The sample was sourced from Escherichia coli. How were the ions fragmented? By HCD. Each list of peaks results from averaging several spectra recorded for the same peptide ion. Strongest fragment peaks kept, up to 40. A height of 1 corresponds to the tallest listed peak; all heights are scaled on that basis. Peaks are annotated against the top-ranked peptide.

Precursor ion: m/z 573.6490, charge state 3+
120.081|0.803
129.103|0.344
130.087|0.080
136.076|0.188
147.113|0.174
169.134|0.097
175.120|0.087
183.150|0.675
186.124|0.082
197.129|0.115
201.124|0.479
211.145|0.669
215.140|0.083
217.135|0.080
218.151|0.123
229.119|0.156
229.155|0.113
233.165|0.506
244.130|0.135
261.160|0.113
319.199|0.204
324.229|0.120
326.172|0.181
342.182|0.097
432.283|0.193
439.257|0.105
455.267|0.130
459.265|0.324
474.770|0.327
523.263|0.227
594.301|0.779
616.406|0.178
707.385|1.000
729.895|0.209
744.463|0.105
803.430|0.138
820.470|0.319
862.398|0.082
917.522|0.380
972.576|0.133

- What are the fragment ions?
  147.11 y(1)
218.15 y(2)
319.20 y(3)
432.28 y(4)
616.41 y(6)
744.46 y(7)
972.58 y(9)
729.90 y(13)^2
803.43 y(14)^2
261.16 b(2)
862.40 b(7)
129.10 y(1)-18
130.09 y(1)-17
201.12 y(2)-17
233.17 a(2)
120.08 immonium F

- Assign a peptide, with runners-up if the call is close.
  LFDNEKDIQAILTAK
Certainty: near certain
Other candidates: none

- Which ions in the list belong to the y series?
  y1, y2, y3, y4, y6, y7, y9, y13 and y14.